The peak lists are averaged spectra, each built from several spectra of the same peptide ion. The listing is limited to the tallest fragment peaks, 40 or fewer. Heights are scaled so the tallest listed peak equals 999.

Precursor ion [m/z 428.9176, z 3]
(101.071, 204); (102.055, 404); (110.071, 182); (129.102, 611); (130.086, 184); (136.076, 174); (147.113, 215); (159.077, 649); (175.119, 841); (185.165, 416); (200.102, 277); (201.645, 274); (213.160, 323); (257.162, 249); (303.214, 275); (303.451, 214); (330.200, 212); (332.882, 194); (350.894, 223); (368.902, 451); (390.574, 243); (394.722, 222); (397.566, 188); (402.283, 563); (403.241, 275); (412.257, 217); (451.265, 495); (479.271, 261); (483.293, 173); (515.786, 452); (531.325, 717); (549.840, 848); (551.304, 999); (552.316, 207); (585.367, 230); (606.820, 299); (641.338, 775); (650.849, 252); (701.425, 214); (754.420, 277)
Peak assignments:
y1: 175.119
y2: 303.214
y3: 402.283
y3++: 201.645
y4: 531.325
y6: 701.425
y10++: 549.840
y11+++: 390.574
b7: 641.338
b8: 754.420
y4-H2O++: 257.162
a2: 159.077
E immonium: 102.055
Rank 1: DAGRIAGLEVKR
How sure: 0.99
Close rivals: n/a
Modifications: none | Molecular formula: C54H97N19O17 | Monoisotopic mass: 1283.7310 Da | Matched intensity: 44% | Bonds covered: 8 of 11 | Protein: Chaperone protein DnaK (dnaK, P0A6Y8) | Protein positions: 156-167 | Residues whose order the peaks leave open: G3-A6

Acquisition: The sample originates from Escherichia coli. Ion dissociation was performed by HCD.